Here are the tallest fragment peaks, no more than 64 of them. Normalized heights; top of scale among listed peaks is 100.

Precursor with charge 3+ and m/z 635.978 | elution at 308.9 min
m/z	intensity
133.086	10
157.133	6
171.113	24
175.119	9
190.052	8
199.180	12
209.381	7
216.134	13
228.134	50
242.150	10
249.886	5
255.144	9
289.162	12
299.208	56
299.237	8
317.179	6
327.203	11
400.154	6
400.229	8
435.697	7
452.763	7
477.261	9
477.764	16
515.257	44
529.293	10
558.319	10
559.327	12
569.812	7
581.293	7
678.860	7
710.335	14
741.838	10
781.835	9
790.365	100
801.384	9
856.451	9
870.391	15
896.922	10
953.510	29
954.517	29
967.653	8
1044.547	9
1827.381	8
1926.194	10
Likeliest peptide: IGGVPPKEEEPEEPENR
Posterior probability: 99%
Mods: none; Elemental formula: C81H128N22O31; Calculated mass: 1904.9116 Da; Source protein: FERM domain-containing protein (TRIADDRAFT_64069, B3S275)
Marked peaks: 171.113 -> b2; 175.119 -> y1; 228.134 -> b3; 289.162 -> y2; 299.208 -> a4; 327.203 -> b4; 435.697 -> y7^2+; 515.257 -> y4; 581.293 -> PPKEE internal; 710.335 -> PPKEEE internal; 741.838 -> y12^2+; 790.365 -> y13^2+; 870.391 -> y7; 896.922 -> y16^2+

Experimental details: Species sampled: Trichoplax sp. H2. Recorded for this sample: material: whole animals. Enzyme: trypsin. The mass spectrometer used was Q Exactive, with HCD as the fragmentation method.